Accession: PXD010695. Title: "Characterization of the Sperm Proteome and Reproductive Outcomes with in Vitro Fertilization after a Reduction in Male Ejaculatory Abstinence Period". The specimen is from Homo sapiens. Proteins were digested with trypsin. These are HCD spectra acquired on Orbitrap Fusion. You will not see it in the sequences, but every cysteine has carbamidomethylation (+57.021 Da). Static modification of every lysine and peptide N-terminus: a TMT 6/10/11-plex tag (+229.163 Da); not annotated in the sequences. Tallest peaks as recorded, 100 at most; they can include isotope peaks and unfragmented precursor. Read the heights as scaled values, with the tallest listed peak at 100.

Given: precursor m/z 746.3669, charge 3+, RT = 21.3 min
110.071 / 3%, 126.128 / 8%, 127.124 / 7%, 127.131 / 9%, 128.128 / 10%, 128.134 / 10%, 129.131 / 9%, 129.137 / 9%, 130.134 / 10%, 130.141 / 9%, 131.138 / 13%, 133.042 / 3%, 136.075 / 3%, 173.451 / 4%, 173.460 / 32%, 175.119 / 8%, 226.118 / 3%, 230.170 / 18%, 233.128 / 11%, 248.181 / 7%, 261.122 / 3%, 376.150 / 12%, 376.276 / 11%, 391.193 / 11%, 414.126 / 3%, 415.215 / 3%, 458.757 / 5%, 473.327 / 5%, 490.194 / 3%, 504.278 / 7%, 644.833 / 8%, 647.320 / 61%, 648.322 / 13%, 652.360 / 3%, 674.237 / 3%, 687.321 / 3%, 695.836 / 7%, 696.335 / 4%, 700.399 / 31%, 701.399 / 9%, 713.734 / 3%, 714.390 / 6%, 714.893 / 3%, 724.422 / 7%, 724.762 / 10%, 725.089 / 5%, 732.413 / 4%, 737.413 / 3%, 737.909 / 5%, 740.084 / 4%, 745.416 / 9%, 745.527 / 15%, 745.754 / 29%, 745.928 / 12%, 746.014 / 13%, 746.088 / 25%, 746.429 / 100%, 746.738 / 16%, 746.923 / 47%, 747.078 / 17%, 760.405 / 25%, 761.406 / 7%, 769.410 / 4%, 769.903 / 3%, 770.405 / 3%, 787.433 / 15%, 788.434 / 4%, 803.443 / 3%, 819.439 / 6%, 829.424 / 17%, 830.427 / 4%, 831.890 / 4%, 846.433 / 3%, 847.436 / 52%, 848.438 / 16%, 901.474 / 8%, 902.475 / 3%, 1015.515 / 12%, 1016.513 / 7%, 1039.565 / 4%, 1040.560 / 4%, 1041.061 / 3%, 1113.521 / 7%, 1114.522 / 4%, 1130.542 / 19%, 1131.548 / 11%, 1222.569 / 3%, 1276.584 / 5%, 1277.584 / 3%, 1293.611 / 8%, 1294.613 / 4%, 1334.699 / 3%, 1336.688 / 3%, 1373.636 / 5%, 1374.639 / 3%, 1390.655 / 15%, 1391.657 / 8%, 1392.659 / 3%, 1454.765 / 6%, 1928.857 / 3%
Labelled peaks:
647.320: b5
847.436: b7
700.399: y6
760.405: b6
1130.542: y10
230.170: whole tag
829.424: b7-H2O
848.438: b7 isotope
1390.655: y12
787.433: y7
648.322: b5 isotope
131.138: tag reporter
1015.515: y9
376.150: int(PYD)
1131.548: y10 isotope
391.193: y3
233.128: int(PY-CO)
130.134: tag reporter
128.134: tag reporter
128.128: tag reporter
129.137: tag reporter
129.131: tag reporter
130.141: tag reporter
127.131: tag reporter
701.399: y6 isotope
126.128: tag reporter
1391.657: y12 isotope
901.474: y8
1293.611: y11
175.119: y1
1016.513: y9 isotope
761.406: b6 isotope
1113.521: y10-NH3
504.278: y4
695.836: y12^2
127.124: tag reporter
819.439: a7
1373.636: y12-NH3
1276.584: y11-NH3
830.427: b7-H2O isotope
788.434: y7 isotope
732.413: a6
696.335: y12^2 isotope
1294.613: y11 isotope
1114.522: y10-NH3 isotope
136.075: imm Y
902.475: y8 isotope
490.194: int(PYDN)
261.122: int(PY)
1374.639: y12-NH3 isotope
1222.569: b10
1392.659: y12 2nd isotope
687.321: y12-NH3^2
1277.584: y11-NH3 isotope
Assignment: ASSGDISPYDNNSPVLSER [0.99]
Modified residues: only the fixed ones
Formula: C91[13C]4H150N25[15N]O36
Mass error: -1.0 ppm
Protein's organism: Homo sapiens
Observed mass: 2236.079 Da
Residues whose order the peaks leave open: A1-D5, P14-V15, S17-E18